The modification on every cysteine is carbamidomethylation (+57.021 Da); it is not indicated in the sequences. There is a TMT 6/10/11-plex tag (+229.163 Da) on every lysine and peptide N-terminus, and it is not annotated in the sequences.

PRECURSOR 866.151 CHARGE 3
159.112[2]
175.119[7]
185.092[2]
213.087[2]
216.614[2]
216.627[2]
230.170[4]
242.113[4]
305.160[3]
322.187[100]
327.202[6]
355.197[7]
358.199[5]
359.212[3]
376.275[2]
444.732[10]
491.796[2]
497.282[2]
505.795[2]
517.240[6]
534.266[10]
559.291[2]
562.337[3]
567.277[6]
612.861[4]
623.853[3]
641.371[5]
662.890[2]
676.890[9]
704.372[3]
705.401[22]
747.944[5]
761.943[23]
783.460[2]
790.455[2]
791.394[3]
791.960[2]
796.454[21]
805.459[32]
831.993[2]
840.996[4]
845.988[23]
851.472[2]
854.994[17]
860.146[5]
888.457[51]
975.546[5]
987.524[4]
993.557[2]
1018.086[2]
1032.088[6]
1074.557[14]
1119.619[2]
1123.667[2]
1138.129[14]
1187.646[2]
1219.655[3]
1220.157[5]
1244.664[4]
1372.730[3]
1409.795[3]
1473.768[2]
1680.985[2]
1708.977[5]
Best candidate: EAERPVVLTGAGISVPSGIPDFR (99%)
Modifications: only the fixed ones
Explained intensity: 90%
Backbone bonds with an ion: 17 of 22
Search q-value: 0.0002
Annotated peaks: 175.119 is y1 | 322.187 is y2 | 534.266 is y4 | 704.372 is y6 | 888.457 is y8 | 444.732 is y8^2 | 987.524 is y9 | 1074.557 is y10 | 1187.646 is y11 | 1244.664 is y12 | 1372.730 is y14 | 1473.768 is y15 | 1119.619 is y22^2 | 359.212 is b1 | 559.291 is b3 | 358.199 is b4^2 | 505.795 is b7^2 | 1123.667 is b8 | 562.337 is b8^2 | 612.861 is b9^2 | 641.371 is b10^2 | 676.890 is b11^2 | 1409.795 is b12 | 705.401 is b12^2 | 761.943 is b13^2 | 805.459 is b14^2 | 1708.977 is b15 | 854.994 is b15^2 | 975.546 is b18^2 | 1032.088 is b19^2 | 1138.129 is b21^2 | 305.160 is y2-17 | 517.240 is y4-17 | 993.557 is b7-17 | 497.282 is b7-17^2 | 796.454 is b14-18^2 | 845.988 is b15-18^2 | 1680.985 is a15 | 860.146 is parent-18^3 | 185.092 is internal PS | 213.087 is internal PD | 242.113 is internal PSG | 355.197 is internal PSGI | 567.277 is internal PSGIPD | 230.170 is tag ion

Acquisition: Species: Oceanidesulfovibrio marinus. The sample: run type: fraction series; strain: CS1; material: cells. The sample was digested using trypsin. Run on Q Exactive Plus, fragmented with HCD.